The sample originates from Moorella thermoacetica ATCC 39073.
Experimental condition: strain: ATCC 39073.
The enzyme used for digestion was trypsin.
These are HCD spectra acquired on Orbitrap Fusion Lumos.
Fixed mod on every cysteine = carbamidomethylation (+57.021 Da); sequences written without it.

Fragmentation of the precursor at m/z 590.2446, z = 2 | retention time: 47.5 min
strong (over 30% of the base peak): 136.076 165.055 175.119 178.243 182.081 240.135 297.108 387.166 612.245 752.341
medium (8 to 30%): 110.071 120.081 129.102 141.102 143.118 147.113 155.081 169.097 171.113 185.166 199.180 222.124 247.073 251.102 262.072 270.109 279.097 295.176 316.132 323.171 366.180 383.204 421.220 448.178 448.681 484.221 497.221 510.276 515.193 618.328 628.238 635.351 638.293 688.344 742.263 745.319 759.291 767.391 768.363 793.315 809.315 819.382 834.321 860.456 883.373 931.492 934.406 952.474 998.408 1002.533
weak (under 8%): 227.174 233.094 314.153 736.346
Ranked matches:
  APAM[+15.9949]PPGGGMDY (confidence 0.99)
Modified residues: oxidation on M4 | Share of listed intensity explained: 45% | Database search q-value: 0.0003
Fragment assignments: Imm-Y (136.076), y1 (182.081), b9 (752.341), b3 (240.135), y2 (297.108), b4 (387.166), y8 (793.315), internal-PPGGGM (497.221), b2 (169.097), b10 (883.373), internal-PGGGMD (515.193), internal-PAM[+15.9949] (316.132), b10-CH4SO (819.382), b9-CH4SO (688.344), b11 (998.408), y2-H2O (279.097), internal-PPGGG (366.180), a2 (141.102), b3-H2O (222.124), b11-CH4SO (934.406), b4-CH4SO (323.171), b7 (638.293), b5 (484.221)
Looks chimeric with: LVTADPGIAAEISNNKR (3+, m/z 590.32): y1 (175.119), y5 (618.328), y7 (860.456), y8 (931.492), y9 (1002.533)